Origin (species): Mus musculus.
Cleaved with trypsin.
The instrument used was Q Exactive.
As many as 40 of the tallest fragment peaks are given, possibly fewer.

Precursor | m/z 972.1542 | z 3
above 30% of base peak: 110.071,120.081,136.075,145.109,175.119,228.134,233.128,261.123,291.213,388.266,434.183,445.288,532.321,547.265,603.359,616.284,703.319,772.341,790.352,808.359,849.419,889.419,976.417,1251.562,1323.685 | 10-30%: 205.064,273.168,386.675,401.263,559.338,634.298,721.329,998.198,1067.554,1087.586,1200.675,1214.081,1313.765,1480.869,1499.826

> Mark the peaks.
136.075 is imm Y | 145.109 is intact tag | 228.134 is int VQ | 233.128 is int PY-CO | 261.123 is int PY | 291.213 is y1 | 388.266 is y2 | 434.183 is b2 | 445.288 is y3 | 532.321 is y4 | 547.265 is b3 | 603.359 is y5 | 616.284 is b4-H2O | 634.298 is b4 | 703.319 is b5-H2O | 721.329 is b5 | 790.352 is b6-H2O | 808.359 is b6 | 849.419 is y7 | 889.419 is b7-H2O | 1251.562 is b10 | 1323.685 is y11

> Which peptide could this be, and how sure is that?
[iTRAQ4plex]-C[Carbamidomethyl]ELSSSVQTDINLPYLTMDASGPK[iTRAQ4plex]
Probability: 0.99
Other possibilities: n/a

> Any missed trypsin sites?
Missed cleavages: none.